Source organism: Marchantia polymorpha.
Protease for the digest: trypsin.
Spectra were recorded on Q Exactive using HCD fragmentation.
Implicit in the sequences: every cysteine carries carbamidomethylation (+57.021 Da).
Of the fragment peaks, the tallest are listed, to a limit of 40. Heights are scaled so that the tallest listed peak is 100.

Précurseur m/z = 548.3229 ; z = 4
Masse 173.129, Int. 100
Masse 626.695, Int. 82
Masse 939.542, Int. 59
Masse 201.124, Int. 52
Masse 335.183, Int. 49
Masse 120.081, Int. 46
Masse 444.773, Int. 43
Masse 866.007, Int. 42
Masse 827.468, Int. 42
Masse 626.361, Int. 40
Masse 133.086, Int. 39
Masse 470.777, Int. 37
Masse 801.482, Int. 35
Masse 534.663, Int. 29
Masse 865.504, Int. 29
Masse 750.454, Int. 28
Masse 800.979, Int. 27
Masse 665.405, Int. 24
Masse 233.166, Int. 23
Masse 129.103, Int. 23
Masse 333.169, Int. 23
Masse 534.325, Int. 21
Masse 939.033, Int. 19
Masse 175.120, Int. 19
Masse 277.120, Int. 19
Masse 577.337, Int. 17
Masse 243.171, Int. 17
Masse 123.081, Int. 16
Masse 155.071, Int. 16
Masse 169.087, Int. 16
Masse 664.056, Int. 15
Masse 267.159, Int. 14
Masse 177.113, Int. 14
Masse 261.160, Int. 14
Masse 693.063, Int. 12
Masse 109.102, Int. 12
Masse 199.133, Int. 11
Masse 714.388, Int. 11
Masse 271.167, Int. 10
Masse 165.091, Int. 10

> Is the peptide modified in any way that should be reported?
No, none to report.

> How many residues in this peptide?
Its length is 19 residues.

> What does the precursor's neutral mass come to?
Mass (neutral) 2189.262 Da, computed as (m/z − 1.00728) × 4.

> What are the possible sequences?
LSIFETGIKVVDLLAPYRR 0.99

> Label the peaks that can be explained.
m/z 120.081: imm(F)
m/z 173.129: a2+
m/z 175.120: y1+
m/z 201.124: b2+
m/z 233.166: int(IF-CO)
m/z 261.160: int(IF)
m/z 277.120: int(FE)
m/z 444.773: y7++
m/z 534.325: y14+++
m/z 534.663: y14+++ iso1
m/z 577.337: y15+++
m/z 626.361: y16+++
m/z 626.695: y16+++ iso1
m/z 664.056: y17+++
m/z 665.405: y11++
m/z 693.063: y18+++
m/z 750.454: y13++
m/z 800.979: y14++
m/z 801.482: y14++ iso1
m/z 865.504: y15++
m/z 866.007: y15++ iso1
m/z 939.033: y16++

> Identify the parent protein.
ATP synthase subunit beta, chloroplastic (atpB, P06284), residues 144 to 162.

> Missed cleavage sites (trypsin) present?
The enzyme failed to cut after K9 and R18, giving a count of 2.